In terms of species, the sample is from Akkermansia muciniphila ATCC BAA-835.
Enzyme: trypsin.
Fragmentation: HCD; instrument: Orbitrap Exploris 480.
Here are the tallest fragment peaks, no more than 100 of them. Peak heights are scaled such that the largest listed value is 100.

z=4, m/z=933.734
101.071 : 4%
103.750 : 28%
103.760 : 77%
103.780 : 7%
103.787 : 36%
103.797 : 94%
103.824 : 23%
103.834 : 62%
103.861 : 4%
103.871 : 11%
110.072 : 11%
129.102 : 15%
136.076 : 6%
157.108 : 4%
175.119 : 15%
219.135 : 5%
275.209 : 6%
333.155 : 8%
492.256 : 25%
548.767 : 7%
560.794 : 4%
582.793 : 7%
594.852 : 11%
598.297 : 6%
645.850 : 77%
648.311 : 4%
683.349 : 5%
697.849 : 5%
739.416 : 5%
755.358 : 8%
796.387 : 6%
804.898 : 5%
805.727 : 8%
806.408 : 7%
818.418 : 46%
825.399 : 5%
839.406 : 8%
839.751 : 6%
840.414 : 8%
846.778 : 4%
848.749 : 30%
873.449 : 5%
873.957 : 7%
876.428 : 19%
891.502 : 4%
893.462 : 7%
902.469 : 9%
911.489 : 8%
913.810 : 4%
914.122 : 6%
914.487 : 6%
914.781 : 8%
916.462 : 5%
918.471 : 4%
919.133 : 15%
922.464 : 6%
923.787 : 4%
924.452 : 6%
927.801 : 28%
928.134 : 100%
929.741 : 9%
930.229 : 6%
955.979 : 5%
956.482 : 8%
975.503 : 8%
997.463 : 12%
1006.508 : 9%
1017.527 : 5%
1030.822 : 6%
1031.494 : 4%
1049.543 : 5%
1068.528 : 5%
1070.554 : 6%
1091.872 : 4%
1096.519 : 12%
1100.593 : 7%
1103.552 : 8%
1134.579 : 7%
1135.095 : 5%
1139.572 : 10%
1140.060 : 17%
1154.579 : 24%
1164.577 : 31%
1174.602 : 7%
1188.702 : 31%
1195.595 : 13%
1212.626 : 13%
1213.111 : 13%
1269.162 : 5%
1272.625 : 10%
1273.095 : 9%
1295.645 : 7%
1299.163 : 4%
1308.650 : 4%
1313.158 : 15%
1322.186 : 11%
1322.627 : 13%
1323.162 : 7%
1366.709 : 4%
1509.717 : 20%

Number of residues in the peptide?
33 amino acid residues.

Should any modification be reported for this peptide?
Modifications to report: none.

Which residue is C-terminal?
Lysine, symbol K.

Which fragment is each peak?
275.209 → y2+
1188.702 → y11+
594.852 → y11++
955.979 → y17++
1006.508 → y18++
1070.554 → y19++
1134.579 → y20++
1212.626 → y22++
1269.162 → y23++
825.399 → b6+
997.463 → b8+
1096.519 → b9+
548.767 → b9++
1195.595 → b10+
598.297 → b10++
683.349 → b12++
911.489 → b16++
1017.527 → b18++
1139.572 → b20++
805.727 → b21+++
1272.625 → b22++
848.749 → b22+++
1509.717 → b26++
1091.872 → b29+++
129.102 → y1-H2O+
645.850 → b11-H2O++
902.469 → b16-H2O++
1068.528 → a9+
101.071 → Q immonium
110.072 → H immonium
136.076 → Y immonium
956.482 → y17++ iso1

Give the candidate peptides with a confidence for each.
RFVQMYGDVVLGVQKTPDEDHEPFETAIAAIKK
Probability correct: 99%
Competing matches: none in contention

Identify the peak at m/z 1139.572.
For m/z 1139.572, the assignment is b20++: the first 20 residues (RFVQMYGDVVLGVQKTPDED), charge 2+.

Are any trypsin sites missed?
3; cleavage was missed after R1, K15 and K32.